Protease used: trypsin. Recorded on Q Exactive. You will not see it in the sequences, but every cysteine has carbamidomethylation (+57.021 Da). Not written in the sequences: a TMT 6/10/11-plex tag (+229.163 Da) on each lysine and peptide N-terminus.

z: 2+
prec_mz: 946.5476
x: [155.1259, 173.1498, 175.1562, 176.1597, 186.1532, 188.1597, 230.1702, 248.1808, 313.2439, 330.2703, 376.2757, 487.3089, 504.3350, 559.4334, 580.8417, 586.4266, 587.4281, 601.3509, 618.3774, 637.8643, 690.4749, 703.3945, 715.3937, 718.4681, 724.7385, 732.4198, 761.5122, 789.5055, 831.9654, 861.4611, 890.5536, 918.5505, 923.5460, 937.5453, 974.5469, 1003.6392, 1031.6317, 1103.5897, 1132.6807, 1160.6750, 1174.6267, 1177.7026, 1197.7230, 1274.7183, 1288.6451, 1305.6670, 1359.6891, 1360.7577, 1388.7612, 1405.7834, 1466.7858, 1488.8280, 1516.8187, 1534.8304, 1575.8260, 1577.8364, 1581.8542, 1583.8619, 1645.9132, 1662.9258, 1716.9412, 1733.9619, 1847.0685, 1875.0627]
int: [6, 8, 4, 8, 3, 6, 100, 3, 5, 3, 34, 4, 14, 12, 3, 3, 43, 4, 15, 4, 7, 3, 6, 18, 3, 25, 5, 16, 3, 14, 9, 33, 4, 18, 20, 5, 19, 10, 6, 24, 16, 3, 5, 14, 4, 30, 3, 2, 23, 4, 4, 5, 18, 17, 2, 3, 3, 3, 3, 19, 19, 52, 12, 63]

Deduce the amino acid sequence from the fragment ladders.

The precursor ion at m/z 946.5476 carries charge 2+, so its neutral mass is 1891.081 Da.

Take water plus a proton (19.018) as the start and read the y series from the C-terminus:
y1 376.2757: +357.2579 = K(+229.16)
y2 504.3350: +128.0593 = Q
y3 618.3774: +114.0424 = N
y4 732.4198: +114.0424 = N
y5 861.4611: +129.0413 = E
y6 974.5469: +113.0858 = L/I
y7 1103.5897: +129.0428 = E
y8 1174.6267: +71.0370 = A
y9 1305.6670: +131.0403 = M
Spacing between the final y ion and MH+: 586.42 = K(+229.16) with the terminal +229.16

b series, read from the N-terminus, beginning at a proton (1.007):
b1 587.4281: +586.4208 = K(+229.16) with the terminal +229.16
b2 718.4681: +131.0400 = M
b3 789.5055: +71.0374 = A
b4 918.5505: +129.0450 = E
b5 1031.6317: +113.0812 = L/I
b6 1160.6750: +129.0433 = E
b7 1274.7183: +114.0433 = N
b8 1388.7612: +114.0429 = N
b9 1516.8187: +128.0575 = Q
How far from the last b ion to MH+ minus water? 357.26 = K(+229.16)

The match is the peptide KMAELENNQK. Its calculated mass is 1891.081 Da. Telling L from I takes more than these masses.

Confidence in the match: 99%
Peaks accounted for: 230.1702 intact tag | 376.2757 y1 | 487.3089 y2-NH3 | 504.3350 y2 | 559.4334 a1 | 580.8417 b6(2+) | 587.4281 b1 | 601.3509 y3-NH3 | 618.3774 y3 | 637.8643 b7(2+) | 690.4749 a2 | 715.3937 y4-NH3 | 718.4681 b2 | 732.4198 y4 | 761.5122 a3 | 789.5055 b3 | 861.4611 y5 | 890.5536 a4 | 918.5505 b4 | 937.5453 precursor-H2O(2+) | 974.5469 y6 | 1003.6392 a5 | 1031.6317 b5 | 1103.5897 y7 | 1132.6807 a6 | 1160.6750 b6 | 1174.6267 y8 | 1274.7183 b7 | 1288.6451 y9-NH3 | 1305.6670 y9 | 1360.7577 a8 | 1388.7612 b8 | 1488.8280 a9 | 1516.8187 b9